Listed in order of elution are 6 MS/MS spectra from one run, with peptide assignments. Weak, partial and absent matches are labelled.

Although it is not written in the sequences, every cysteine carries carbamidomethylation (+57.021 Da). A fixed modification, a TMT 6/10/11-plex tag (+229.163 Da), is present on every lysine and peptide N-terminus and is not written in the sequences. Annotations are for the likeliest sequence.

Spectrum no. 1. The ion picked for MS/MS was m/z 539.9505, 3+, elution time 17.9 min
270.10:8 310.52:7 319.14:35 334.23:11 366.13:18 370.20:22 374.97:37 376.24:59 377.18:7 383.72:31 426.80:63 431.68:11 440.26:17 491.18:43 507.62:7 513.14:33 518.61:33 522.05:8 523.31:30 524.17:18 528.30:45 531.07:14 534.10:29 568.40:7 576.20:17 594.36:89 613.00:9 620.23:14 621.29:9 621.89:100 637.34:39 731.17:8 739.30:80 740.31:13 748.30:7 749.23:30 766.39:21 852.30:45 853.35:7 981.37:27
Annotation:
319.14 → y3^2
370.20 → b4^2
376.24 → y1
377.18 → y1 13C
383.72 → y4^2
426.80 → b5^2
431.68 → y5-NH3^2 or y5-H2O^2
440.26 → y5^2
491.18 → b6^2
522.05 → y6^2
523.31 → y2
534.10 → precursor-H2O^3
576.20 → b3
613.00 → b8-H2O^2
620.23 → y8-H2O^2 or y3-NH3
621.89 → b8^2
637.34 → y3
739.30 → b4
740.31 → b4 13C
748.30 → y4-H2O
766.39 → y4
852.30 → b5
853.35 → b5 13C
981.37 → b6
Sequences that fit: {"MSQYLENM[Oxidation]K": "very high, 99%"}
Intensity explained: 66%; Bonds covered: 6 of 8

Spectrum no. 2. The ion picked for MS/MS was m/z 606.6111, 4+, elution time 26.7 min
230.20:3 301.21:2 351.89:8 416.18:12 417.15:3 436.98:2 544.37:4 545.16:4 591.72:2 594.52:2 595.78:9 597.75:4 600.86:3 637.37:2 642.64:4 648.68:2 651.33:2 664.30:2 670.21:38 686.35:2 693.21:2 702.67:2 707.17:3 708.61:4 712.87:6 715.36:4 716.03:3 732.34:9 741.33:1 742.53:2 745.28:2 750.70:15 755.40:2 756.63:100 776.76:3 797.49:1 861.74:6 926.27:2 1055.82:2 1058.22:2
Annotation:
351.89 → y4^2
416.18 → b2
417.15 → b2 13C
544.37 → b7^2
600.86 → b8^2
642.64 → b9-H2O^2
651.33 → b9^2
670.21 → y14^3
708.61 → y15^3
712.87 → b14^3
715.36 → b10^2
750.70 → b15^3
776.76 → y12^2
861.74 → b12^2
Sequences that fit: {"ADVKGGTLTQYEGKLR": "very high, 99%"}
Intensity explained: 41%; Bonds covered: 10 of 15

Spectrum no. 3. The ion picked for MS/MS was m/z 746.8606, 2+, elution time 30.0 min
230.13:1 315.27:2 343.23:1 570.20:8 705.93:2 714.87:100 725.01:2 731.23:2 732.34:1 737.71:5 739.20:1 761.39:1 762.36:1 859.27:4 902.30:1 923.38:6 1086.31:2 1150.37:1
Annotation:
315.27 → a1
343.23 → b1
570.20 → y4
737.71 → precursor-H2O^2
923.38 → b6
Sequences that fit: {"IM[Oxidation]TGCDFTFR": "low, 55%", "LM[Oxidation]TGCDFTFR": "very low, 30%"}

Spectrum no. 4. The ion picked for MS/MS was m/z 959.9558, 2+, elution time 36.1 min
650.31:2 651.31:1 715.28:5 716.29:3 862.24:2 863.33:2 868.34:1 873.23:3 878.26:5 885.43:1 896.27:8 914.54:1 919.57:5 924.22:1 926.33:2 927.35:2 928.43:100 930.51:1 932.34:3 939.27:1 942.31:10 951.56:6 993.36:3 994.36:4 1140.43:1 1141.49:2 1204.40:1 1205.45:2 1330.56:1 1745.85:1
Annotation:
650.31 → y5
715.28 → b4
878.26 → b5
951.56 → precursor-NH3^2
993.36 → b6
1140.43 → b7
Sequences that fit: {"LQEDYDM[Oxidation]ESLFQR": "high, 90%"}
Intensity explained: 12%; Bonds covered: 5 of 12

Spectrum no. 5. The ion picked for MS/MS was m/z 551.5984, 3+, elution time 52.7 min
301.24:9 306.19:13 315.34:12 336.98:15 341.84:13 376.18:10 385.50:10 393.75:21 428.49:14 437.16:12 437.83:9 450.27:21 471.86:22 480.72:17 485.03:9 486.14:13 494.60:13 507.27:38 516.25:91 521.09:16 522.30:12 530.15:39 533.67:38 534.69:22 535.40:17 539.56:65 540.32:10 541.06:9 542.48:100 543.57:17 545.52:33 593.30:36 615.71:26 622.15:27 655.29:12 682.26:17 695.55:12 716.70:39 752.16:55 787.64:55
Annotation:
450.27 → y3
480.72 → b6^2
507.27 → b7-H2O^2
516.25 → b7^2
521.09 → y4
545.52 → precursor-H2O^3
593.30 → b9-H2O^2
622.15 → y5
655.29 → b3
Sequences that fit: {"M[Oxidation]MFMSSATAFQR": "low, 50%", "MM[Oxidation]FMSSATAFQR": "very low, 25%", "MMFM[Oxidation]SSATAFQR": "very low, 15%"}

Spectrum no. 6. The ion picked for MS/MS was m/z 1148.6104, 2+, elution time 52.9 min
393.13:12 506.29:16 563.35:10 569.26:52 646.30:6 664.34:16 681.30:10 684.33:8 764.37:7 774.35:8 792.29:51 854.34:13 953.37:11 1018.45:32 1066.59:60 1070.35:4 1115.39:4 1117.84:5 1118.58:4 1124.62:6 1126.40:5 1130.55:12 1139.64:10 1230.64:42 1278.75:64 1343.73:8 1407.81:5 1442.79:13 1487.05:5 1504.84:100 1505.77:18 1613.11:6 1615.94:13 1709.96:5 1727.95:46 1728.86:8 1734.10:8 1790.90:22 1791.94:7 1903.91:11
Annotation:
393.13 → b1
506.29 → b2
563.35 → b3
569.26 → y5
646.30 → b4-H2O
664.34 → b4
684.33 → y6
764.37 → a5
774.35 → b5-H2O
792.29 → b5
854.34 → y8
953.37 → y9
1018.45 → b7
1066.59 → y10
1139.64 → precursor-H2O^2
1230.64 → b9
1278.75 → y12
1343.73 → b10
1407.81 → y13
1442.79 → b11
1504.84 → y14
1505.77 → y14 13C
1615.94 → y15-NH3
1709.96 → b14-H2O
1727.95 → b14
1728.86 → b14 13C
1790.90 → y17
1791.94 → y17 13C
1903.91 → y18
Sequences that fit: {"YLGTQPEPDIVGLDSGHIR": "very high, 99%"}
Intensity explained: 91%; Bonds covered: 12 of 18

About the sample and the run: The sample is from Mus musculus. Sample details: material: liver; strain: Collaborative Cross inbred strains (mixed); mixed: 10 Collaborative Cross mice of both sexes plus pooled reference channel. Proteolytic enzyme: trypsin. Fragmentation by CID; spectra measured on Orbitrap Fusion Lumos. Fragment masses are of low resolution, good to about 0.5 m/z.